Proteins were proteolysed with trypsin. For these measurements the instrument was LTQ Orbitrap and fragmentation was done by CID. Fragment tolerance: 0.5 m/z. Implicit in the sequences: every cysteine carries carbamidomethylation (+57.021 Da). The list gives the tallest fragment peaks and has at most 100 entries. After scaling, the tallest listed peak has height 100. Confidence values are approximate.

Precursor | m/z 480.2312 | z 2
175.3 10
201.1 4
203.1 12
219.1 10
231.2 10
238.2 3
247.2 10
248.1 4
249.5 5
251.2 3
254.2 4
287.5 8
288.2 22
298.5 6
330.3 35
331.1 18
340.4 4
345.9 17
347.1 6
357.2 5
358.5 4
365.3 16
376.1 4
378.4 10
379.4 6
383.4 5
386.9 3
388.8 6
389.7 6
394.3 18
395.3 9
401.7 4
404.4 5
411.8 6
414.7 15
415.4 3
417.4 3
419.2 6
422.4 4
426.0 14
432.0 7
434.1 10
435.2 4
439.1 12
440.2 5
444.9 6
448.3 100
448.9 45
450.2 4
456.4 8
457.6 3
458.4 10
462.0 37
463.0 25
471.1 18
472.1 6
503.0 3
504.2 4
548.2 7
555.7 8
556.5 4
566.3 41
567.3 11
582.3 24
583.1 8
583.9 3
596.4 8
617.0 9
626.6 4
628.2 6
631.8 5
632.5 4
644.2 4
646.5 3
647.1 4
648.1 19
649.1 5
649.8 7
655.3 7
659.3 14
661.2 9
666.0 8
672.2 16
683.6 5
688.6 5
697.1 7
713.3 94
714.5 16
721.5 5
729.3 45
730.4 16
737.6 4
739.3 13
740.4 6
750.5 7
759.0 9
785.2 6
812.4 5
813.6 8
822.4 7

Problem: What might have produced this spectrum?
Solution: M[Oxidation]VM[Oxidation]FMLR 90%; alternatively MVM[Oxidation]FM[Oxidation]LR 5%

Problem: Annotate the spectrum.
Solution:
y1	175.3
y2	288.2
y3	419.2
y4	566.3
y5	713.3
y6	812.4
b2	247.2
b3	394.3
b5	672.2
b6	785.2
b3-H2O	376.1
a2	219.1
prec-H2O++	471.1
y4 isotope	567.3

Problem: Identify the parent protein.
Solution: Asparagine synthetase a, putative (Tb07.27M11.260, Q57WT9), residues 322 to 328.